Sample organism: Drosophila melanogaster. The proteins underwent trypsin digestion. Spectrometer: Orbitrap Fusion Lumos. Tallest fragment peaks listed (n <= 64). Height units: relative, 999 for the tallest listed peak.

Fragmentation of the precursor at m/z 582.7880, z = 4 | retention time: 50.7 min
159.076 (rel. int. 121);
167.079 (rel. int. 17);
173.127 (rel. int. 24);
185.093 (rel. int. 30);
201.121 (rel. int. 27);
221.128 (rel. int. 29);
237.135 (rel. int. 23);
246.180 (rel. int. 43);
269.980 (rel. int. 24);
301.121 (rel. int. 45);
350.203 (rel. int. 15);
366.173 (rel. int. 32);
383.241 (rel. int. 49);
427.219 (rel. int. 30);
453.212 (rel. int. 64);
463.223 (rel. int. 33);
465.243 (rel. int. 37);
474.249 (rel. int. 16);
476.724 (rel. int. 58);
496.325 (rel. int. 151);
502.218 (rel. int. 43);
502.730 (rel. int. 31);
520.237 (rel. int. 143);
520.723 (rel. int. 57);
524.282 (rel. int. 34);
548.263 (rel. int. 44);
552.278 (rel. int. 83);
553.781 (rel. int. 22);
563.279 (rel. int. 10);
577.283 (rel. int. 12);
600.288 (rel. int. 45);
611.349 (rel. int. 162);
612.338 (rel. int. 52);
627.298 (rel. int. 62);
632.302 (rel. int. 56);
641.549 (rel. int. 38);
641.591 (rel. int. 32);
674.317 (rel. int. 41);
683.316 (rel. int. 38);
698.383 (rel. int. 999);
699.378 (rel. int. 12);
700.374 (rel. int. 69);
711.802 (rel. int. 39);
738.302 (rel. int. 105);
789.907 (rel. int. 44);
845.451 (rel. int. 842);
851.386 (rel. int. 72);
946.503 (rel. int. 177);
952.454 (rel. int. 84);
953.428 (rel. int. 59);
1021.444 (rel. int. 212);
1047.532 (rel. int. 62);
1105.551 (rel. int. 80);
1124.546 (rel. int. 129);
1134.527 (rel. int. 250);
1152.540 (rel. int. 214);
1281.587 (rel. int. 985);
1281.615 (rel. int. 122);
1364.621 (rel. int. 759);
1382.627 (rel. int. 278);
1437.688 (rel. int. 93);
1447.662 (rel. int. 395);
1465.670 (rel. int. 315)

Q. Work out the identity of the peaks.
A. {"a2": 159.076, "int(HV)": 237.135, "y2": 246.180, "b5++": 301.121, "y3": 383.241, "int(SDLH)": 453.212, "y8-NH3++": 465.243, "b8++": 476.724, "y4": 496.325, "b9++": 520.237, "y9++": 524.282, "y5": 611.349, "b11-H2O++": 632.302, "b12-NH3++": 683.316, "y6": 698.383, "b6": 738.302, "y7": 845.451, "b7": 851.386, "y8": 946.503, "b9-H2O": 1021.444, "y9": 1047.532, "a10": 1124.546, "b10-H2O": 1134.527, "b10": 1152.540, "b11": 1281.587, "b12-H2O": 1364.621, "b12": 1382.627, "b13-H2O": 1465.670}

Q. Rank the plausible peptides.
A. {"DANYHHLTSLETTFSDLHVK": "very strong, 99%"}

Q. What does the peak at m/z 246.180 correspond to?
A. The peak at m/z 246.180 belongs to y2, i.e. the last 2 residues (VK), charge 1+.

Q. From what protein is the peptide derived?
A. Transforming acidic coiled-coil protein, isoform K (tacc, A0A0B4JD97), residues 1190 to 1209 (other genes whose proteins hold it: 1).

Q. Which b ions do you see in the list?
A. b5, b6, b7, b8, b9, b10, b11 and b12.